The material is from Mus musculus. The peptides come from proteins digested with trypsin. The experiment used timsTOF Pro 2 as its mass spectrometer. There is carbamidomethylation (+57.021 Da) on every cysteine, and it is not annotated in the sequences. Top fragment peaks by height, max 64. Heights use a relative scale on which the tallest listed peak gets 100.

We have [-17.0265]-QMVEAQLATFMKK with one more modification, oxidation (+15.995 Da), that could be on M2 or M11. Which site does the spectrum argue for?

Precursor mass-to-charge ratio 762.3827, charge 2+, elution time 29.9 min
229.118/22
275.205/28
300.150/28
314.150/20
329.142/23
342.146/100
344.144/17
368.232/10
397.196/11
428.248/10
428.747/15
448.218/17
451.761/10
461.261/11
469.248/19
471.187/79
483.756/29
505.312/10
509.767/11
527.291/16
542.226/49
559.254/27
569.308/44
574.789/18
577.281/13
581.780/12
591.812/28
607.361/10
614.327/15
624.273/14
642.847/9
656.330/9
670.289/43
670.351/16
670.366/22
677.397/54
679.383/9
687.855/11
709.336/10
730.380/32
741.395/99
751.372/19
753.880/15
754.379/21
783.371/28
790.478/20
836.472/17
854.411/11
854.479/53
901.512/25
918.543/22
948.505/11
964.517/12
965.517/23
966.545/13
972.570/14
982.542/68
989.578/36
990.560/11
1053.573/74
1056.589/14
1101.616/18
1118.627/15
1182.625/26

For b3 at 342.146, b4 at 471.187 and y6 at 741.395, M11 gives a match and placement on M2 gives none. The peptide is [-17.0265]-QMVEAQLATFM[+15.9949]KK, with the modification on M11.

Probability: 99%
Peak identities:
- 229.118: internal-VE
- 275.205: y2
- 314.150: a3
- 342.146: b3
- 471.187: b4
- 505.312: y4-CH4SO
- 527.291: y9^2
- 542.226: b5
- 569.308: y4
- 591.812: y10^2
- 670.289: b6
- 670.366: y5
- 677.397: y6-CH4SO
- 730.380: p-CH4SO^2
- 741.395: y6
- 753.880: p-NH3^2
- 754.379: p-NH3^2 isotope
- 783.371: b7
- 790.478: y7-CH4SO
- 836.472: y7-H2O
- 854.411: b8
- 854.479: y7
- 918.543: y8-CH4SO
- 964.517: y8-H2O
- 965.517: y8-NH3
- 982.542: y8
- 989.578: y9-CH4SO
- 1053.573: y9
- 1182.625: y10